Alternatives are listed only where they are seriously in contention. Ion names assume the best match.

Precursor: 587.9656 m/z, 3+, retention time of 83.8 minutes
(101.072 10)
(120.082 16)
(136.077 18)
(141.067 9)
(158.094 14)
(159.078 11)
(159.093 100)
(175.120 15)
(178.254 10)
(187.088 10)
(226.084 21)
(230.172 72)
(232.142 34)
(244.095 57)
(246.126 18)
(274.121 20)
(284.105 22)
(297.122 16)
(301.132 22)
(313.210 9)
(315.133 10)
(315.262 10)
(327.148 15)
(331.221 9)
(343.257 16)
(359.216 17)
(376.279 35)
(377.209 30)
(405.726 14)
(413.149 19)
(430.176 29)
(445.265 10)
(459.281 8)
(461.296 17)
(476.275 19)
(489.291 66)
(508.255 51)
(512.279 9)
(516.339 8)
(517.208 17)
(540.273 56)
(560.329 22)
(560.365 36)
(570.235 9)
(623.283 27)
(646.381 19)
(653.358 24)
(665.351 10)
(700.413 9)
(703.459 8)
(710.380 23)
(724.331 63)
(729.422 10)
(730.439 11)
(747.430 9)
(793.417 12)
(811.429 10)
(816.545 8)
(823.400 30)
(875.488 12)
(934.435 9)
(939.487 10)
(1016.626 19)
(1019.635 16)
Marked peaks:
y1: 175.120
y2: 232.142
y4: 508.255
y5: 623.283
y6: 724.331
y7: 823.400
b1: 377.209
b2: 540.273
b3: 653.358
b4: 710.380
b5: 811.429
b6: 939.487
y1-NH3: 158.094
y8-NH3: 934.435
b2-CH4SO: 476.275
b4-CH4SO: 646.381
b5-CH4SO: 747.430
b5-H2O: 793.417
b6-CH4SO: 875.488
a2: 512.279
immonium Q: 101.072
immonium F: 120.082
immonium Y: 136.077
cleaved tag: 230.172
Peptide: [TMT6plex]-M[Oxidation]YLGTQVTDFEGR
ID confidence: 0.99
Chemical formula: C74[13C]4H121N18[15N]O25S
Explained intensity: 43%
Bonds covered: 11 of 12
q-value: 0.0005
Neutral mass: 1760.875 Da
Cleavage: one end was not made by the enzyme
Stretches of unproven order: F10-E11

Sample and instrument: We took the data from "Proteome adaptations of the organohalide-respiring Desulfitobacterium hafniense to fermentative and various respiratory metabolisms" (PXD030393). The sample was prepared from Desulfitobacterium hafniense DCB-2. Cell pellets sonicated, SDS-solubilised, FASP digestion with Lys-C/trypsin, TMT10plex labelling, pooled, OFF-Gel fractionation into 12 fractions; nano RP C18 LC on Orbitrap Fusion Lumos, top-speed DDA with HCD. Conditions of this sample: strain: DCB-2; material: cells; extract: OFF-Gel peptide fraction; fraction: 02. The sample was digested using trypsin. For these measurements the instrument was Orbitrap Fusion Lumos and fragmentation was done by HCD.